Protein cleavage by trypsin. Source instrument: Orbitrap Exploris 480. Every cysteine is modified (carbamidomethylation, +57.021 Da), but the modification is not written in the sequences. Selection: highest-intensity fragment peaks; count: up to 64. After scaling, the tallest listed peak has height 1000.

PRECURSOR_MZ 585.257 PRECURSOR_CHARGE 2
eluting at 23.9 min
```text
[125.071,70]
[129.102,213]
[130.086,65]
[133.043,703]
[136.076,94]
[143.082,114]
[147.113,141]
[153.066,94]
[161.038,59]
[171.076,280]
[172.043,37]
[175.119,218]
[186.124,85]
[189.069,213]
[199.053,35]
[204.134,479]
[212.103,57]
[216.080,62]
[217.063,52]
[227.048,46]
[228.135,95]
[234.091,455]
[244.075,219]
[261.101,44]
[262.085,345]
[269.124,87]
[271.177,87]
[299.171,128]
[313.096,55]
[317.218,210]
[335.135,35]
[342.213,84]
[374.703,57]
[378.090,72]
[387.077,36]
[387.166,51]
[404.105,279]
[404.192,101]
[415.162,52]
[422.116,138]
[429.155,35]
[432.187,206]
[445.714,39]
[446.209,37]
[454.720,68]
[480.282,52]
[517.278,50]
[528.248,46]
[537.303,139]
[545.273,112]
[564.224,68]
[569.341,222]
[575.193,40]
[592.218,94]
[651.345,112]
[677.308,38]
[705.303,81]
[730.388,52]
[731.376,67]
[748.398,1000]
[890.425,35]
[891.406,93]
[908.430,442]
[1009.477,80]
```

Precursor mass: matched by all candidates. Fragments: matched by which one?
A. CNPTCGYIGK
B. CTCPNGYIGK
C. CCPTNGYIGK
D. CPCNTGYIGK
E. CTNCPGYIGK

Option B. Match counts for b and y ions: 6 for A, 13 for B, 7 for C, 6 for D and 9 for E.

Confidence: 0.99
Marked peaks:
129.10  y1-H2O
130.09  y1-NH3
133.04  a1
136.08  imm Y
147.11  y1
186.12  y2-H2O
204.13  y2
212.10  int PN
234.09  a2
244.08  b2-H2O
262.09  b2
269.12  int PNG
317.22  y3
335.14  int NGY
374.70  y7^2
404.11  b3-H2O
422.12  b3
429.16  int CPNG
432.19  int PNGY
446.21  y8-NH3^2
454.72  y8^2
480.28  y4
537.30  y5
545.27  int PNGYI
651.35  y6
731.38  y7-NH3
748.40  y7
891.41  y8-NH3
908.43  y8
1009.48  y9